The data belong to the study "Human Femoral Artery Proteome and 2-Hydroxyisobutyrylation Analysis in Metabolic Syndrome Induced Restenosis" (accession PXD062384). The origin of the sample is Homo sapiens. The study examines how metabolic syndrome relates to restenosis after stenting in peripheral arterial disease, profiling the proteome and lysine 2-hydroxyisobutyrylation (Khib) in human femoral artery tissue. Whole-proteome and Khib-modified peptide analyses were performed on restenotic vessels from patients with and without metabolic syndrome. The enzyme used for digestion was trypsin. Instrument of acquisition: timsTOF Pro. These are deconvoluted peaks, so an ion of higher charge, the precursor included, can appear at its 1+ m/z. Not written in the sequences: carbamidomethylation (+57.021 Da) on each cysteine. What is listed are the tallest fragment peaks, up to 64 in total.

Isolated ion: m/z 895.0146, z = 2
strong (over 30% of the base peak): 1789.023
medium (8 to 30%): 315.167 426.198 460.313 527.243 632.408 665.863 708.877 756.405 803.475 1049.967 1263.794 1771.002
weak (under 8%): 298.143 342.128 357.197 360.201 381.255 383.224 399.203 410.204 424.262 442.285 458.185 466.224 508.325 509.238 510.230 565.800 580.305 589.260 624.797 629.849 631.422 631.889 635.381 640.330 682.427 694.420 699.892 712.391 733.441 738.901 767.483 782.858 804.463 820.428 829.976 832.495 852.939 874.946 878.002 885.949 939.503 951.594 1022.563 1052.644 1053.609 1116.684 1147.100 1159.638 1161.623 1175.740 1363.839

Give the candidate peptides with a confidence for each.
* PAEQTPLTALHVASLIK 99%

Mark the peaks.
ion	m/z
b3	298.143
b4	426.198
y4	460.313
b5-H2O	509.238
b5	527.243
b11++	580.305
b12++	629.849
y12++	631.889
y13++	682.427
b14++	708.877
b15-H2O++	756.405
y7	767.483
b8-H2O	820.428
y9	951.594
b10	1022.563
y10	1052.644
y13	1363.839
prec	1789.023

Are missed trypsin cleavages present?
None were missed.

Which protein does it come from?
Aldehyde dehydrogenase 1A1 (ALDH1A1, P00352), residues 194 to 210.

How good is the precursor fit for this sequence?
theoretical_mz=895.0145; error=+0.1 ppm.

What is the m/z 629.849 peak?
At m/z 629.849: b12++, corresponding to the first 12 residues (PAEQTPLTALHV), charge 2+.